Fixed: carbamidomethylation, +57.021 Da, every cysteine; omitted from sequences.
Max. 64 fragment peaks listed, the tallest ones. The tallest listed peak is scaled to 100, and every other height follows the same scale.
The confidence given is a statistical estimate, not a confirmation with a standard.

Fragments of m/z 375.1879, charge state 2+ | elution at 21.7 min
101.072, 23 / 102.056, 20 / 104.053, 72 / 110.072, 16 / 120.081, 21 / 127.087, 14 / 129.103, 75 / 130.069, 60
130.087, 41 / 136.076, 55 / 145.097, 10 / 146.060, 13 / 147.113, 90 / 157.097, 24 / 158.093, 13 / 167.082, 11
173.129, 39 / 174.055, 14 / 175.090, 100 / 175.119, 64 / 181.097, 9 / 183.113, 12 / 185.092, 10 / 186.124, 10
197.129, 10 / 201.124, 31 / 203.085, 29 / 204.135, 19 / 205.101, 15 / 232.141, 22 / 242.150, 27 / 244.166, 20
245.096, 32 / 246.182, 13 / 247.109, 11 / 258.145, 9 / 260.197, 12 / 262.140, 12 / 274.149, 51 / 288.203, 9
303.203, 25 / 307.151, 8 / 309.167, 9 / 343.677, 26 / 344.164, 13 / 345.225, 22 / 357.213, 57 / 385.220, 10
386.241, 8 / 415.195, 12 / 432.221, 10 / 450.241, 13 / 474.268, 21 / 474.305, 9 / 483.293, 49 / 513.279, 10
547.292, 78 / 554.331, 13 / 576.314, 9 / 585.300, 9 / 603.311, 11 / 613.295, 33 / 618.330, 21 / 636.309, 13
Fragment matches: 147.11 y1 +K, 204.14 y2 +G, 303.20 y3 +V, 450.24 y4 +M(ox), 547.29 y5 +P, 274.15 y5++, 618.33 y6 +A, 203.09 b2 +MA, 129.10 y1-H2O, 130.09 y1-NH3, 186.12 y2-H2O, 386.24 y4-CH4SO, 483.29 y5-CH4SO, 242.15 y5-CH4SO++, 554.33 y6-CH4SO, 175.09 a2, 344.16 PM(ox)V internal, 104.05 immonium M
Leading candidate: MAPM(ox)VGK
Assignment confidence: secure, 99%
Alternatives: none found
Molecular formula: C31H56N8O9S2
Monoisotopic mass: 748.3612 Da
Explained intensity: 45%
Protein's organism: Homo sapiens
Stretches of unproven order: none

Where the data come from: The sample analysed here came from Homo sapiens. Recorded for this sample: material: saliva; clinical group: healthy; fraction: 3. Cleavage enzyme: trypsin. The spectra were recorded with HCD fragmentation.